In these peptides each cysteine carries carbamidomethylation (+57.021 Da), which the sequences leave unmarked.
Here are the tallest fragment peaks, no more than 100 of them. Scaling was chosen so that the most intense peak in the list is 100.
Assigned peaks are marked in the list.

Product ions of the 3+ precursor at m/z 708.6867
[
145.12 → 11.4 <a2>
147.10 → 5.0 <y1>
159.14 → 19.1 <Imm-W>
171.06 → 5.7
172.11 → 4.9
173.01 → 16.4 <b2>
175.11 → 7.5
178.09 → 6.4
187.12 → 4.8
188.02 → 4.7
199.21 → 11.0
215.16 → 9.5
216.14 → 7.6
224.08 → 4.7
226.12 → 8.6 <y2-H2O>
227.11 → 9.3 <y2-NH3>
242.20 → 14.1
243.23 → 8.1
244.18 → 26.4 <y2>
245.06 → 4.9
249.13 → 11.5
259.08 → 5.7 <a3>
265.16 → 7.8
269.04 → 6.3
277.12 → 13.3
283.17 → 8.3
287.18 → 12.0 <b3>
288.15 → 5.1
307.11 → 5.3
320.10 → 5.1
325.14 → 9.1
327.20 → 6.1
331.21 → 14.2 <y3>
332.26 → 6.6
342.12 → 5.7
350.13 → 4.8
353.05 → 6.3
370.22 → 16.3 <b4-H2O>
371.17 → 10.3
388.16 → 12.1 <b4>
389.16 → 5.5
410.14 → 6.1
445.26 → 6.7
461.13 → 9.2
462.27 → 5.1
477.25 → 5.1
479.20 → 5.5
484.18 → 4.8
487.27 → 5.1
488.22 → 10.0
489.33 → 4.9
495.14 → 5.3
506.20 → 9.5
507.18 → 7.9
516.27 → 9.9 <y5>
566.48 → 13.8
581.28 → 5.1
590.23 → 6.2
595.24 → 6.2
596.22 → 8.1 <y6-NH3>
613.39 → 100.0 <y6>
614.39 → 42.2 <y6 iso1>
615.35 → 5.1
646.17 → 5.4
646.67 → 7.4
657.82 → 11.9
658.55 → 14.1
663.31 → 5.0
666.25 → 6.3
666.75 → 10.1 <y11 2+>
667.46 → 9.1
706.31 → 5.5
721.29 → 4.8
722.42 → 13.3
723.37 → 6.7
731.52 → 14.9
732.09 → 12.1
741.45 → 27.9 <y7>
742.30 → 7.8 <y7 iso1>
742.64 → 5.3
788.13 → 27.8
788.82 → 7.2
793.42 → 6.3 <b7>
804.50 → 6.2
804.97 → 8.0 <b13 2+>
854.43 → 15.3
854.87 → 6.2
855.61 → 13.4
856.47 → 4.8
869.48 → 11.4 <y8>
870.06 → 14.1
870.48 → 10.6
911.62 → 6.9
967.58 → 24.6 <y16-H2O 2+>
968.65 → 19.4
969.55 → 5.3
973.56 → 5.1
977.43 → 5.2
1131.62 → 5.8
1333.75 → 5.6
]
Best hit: DGNTYLEWYLQKPGQSPK (70%); else N(deam)GNTYLEWYLQKPGQSPK (20%); else another sequence or form (10%)

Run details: The sample was obtained from Mus musculus. Proteins were digested with trypsin. Fragmentation was carried out by HCD, with LTQ Orbitrap as the instrument. The fragment scans are low resolution (about ±0.5 m/z).